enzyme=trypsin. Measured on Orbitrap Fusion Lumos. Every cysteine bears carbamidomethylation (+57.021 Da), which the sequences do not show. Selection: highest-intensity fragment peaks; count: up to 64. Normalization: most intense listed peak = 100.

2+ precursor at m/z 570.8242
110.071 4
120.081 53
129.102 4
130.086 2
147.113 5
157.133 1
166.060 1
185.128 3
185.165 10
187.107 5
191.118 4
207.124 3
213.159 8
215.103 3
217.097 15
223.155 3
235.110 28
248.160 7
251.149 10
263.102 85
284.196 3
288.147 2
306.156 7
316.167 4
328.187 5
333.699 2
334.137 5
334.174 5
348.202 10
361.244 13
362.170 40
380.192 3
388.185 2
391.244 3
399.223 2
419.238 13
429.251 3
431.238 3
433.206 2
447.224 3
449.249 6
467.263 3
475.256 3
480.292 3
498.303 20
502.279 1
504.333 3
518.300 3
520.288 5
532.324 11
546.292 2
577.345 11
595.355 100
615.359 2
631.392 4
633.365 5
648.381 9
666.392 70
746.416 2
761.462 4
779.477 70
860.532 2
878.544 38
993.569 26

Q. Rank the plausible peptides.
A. FDVLAPHLTK
Reliability: secure, 99%

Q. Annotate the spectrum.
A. 110.071 is imm. H, 120.081 is imm. F, 129.102 is y1-H2O, 130.086 is y1-NH3, 147.113 is y1, 157.133 is LA-CO internal, 185.128 is LA internal, 185.165 is VL-CO internal, 187.107 is DV-CO internal, 213.159 is VL internal, 215.103 is DV internal, 223.155 is HL-CO internal, 235.110 is a2, 248.160 is y2, 251.149 is HL internal, 263.102 is b2, 284.196 is VLA internal, 306.156 is APH internal, 328.187 is DVL internal, 333.699 is y6 2+, 334.174 is a3, 348.202 is PHL internal, 361.244 is y3, 362.170 is b3, 399.223 is DVLA internal, 419.238 is LAPH internal, 449.249 is PHLT internal, 475.256 is b4, 480.292 is y4-H2O, 498.303 is y4, 518.300 is a5, 546.292 is b5, 577.345 is y5-H2O, 595.355 is y5, 648.381 is y6-H2O, 666.392 is y6, 761.462 is y7-H2O, 779.477 is y7, 860.532 is y8-H2O, 878.544 is y8, 993.569 is y9

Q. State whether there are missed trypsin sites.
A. The peptide contains none.